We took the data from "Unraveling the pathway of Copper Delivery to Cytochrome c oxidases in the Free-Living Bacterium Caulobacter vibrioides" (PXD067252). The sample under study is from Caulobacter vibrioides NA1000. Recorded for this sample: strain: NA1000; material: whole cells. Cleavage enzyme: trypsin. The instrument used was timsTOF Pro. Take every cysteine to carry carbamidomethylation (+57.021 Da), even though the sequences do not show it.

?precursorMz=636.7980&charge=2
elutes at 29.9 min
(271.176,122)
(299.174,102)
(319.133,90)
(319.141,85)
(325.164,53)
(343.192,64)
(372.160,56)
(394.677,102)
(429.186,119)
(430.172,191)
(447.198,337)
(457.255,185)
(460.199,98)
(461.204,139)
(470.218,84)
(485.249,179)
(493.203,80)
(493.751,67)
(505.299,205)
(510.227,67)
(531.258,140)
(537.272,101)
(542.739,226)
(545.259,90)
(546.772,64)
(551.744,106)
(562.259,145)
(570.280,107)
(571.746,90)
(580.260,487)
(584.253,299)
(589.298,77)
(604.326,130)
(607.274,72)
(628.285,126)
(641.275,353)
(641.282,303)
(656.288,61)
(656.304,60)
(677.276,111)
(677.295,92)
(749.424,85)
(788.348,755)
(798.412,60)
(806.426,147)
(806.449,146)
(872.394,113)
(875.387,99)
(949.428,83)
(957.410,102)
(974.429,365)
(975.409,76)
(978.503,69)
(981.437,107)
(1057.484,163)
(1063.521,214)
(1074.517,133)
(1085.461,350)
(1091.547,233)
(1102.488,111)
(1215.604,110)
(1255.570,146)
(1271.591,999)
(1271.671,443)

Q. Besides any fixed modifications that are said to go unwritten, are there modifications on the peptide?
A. No modification to report.

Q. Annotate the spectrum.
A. y2 +HY = 319.14 | y3 +Q = 447.20 | y4 +H = 584.25 | y5 +G = 641.28 | y6 +F = 788.35 | y6++ = 394.68 | y7 +W = 974.43 | y8 +Q = 1102.49 | y8++ = 551.74 | y9++ +G = 580.26 | b3 +LGQ = 299.17 | b4 +W = 485.25 | y3-H2O = 429.19 | y3-NH3 = 430.17 | y7-NH3 = 957.41 | y8-NH3 = 1085.46 | y9-NH3++ = 571.75 | a3 = 271.18 | a4 = 457.26 | prec-NH3++ = 628.29 | internal-FGHQ = 470.22

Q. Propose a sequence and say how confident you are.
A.
1. LGQWFGHQHY, probability 0.99

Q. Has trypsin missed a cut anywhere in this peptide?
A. No.

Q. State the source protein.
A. Acetyl ornithine aminotransferase (CCNA_03233, A0A0H3CBV1), residues 272 to 281.

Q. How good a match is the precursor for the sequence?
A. A theoretical m/z of 636.7991 puts the error at -1.7 ppm.

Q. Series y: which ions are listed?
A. y2, y3, y4, y5, y6, y7, y8 and y9.